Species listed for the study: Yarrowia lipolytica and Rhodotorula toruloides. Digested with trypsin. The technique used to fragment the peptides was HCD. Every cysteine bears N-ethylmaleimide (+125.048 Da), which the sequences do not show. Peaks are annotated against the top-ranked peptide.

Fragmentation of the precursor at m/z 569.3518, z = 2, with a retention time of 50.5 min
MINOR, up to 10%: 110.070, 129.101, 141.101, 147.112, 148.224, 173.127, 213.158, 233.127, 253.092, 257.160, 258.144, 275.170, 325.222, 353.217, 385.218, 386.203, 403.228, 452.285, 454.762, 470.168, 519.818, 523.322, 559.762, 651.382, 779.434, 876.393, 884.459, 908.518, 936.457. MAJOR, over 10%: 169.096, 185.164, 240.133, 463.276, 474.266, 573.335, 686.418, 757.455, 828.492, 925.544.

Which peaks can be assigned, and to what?
y1 = 147.112 | y2 = 275.170 | y3 = 403.228 | y4 = 474.266 | y5 = 573.335 | y6 = 686.418 | y7 = 757.455 | y8 = 828.492 | y9 = 925.544 | y9^2 = 463.276 | y10^2 = 519.818 | b2 = 213.158 | b5 = 452.285 | y1-H2O = 129.101 | y2-H2O = 257.160 | y2-NH3 = 258.144 | y3-H2O = 385.218 | y3-NH3 = 386.203 | y9-NH3 = 908.518 | y9-NH3^2 = 454.762 | a2 = 185.164 | int(PA-CO) = 141.101 | int(PA) = 169.096 | int(PAA) = 240.133 | int(LPAA) = 353.217 | int(PAALVA) = 523.322

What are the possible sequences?
VLPAALVAQQK
Conf.: 99%

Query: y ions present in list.
y1, y2, y3, y4, y5, y6, y7, y8, y9 and y10.

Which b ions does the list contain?
b2 and b5.